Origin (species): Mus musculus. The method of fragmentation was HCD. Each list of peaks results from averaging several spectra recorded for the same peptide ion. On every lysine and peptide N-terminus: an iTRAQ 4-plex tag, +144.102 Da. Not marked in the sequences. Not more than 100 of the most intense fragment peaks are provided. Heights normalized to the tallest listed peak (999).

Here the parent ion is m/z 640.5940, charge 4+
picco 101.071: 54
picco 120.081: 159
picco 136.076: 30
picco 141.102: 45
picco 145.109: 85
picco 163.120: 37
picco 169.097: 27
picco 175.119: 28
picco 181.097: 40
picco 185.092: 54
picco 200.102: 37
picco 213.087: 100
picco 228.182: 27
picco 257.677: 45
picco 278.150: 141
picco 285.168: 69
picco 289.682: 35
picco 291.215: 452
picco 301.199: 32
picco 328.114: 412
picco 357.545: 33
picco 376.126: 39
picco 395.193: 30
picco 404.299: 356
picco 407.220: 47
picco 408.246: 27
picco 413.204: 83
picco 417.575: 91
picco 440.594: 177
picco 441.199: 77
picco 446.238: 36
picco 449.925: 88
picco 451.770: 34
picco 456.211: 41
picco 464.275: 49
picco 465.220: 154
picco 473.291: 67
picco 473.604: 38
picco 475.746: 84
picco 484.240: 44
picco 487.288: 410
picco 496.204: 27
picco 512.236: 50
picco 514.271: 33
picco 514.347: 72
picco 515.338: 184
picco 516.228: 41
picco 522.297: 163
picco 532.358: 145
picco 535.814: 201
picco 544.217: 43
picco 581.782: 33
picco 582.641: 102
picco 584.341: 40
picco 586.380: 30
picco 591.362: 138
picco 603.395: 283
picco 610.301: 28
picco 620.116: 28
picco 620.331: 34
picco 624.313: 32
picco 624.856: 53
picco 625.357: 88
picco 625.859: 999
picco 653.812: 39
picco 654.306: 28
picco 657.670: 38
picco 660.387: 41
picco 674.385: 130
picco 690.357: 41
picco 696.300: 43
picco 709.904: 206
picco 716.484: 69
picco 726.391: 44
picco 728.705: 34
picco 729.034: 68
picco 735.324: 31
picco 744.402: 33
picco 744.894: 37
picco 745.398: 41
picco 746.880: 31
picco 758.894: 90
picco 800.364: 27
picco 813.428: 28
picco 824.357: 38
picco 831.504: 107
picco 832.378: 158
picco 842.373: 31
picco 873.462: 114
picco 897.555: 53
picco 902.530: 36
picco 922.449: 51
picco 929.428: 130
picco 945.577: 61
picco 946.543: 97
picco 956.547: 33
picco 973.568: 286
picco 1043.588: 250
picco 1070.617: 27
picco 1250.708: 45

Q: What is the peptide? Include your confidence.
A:
- KREEAAPPT(+79.97)PAPDDLAQLK: 99%

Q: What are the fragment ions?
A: 291.22 = y1+, 404.30 = y2+, 532.36 = y3+, 603.40 = y4+, 716.48 = y5+, 946.54 = y7+, 1043.59 = y8+, 522.30 = y8++, 902.53 = b5+, 451.77 = b5++, 973.57 = b6+, 487.29 = b6++, 1070.62 = b7+, 535.81 = b7++, 357.55 = b7+++, 584.34 = b8++, 758.89 = b11++, 922.45 = b14++, 514.35 = y3-H2O+, 956.55 = b6-NH3+, 1250.71 = b9-H3PO4+, 625.86 = b9-H3PO4++, 674.39 = b10-H3PO4++, 709.90 = b11-H3PO4++, 873.46 = b14-H3PO4++, 945.58 = a6+, 141.10 = AP-CO internal, 169.10 = AP internal, 185.09 = PD-CO internal, 200.10 = AQ internal, 213.09 = PD internal, 328.11 = PDD internal, 376.13 = PPT(+79.97) internal, 441.20 = PDDL internal, 496.20 = PAPDD internal, 512.24 = PDDLA internal, 544.22 = PPT(+79.97)PA internal, 101.07 = Imm-Q, 145.11 = tag ion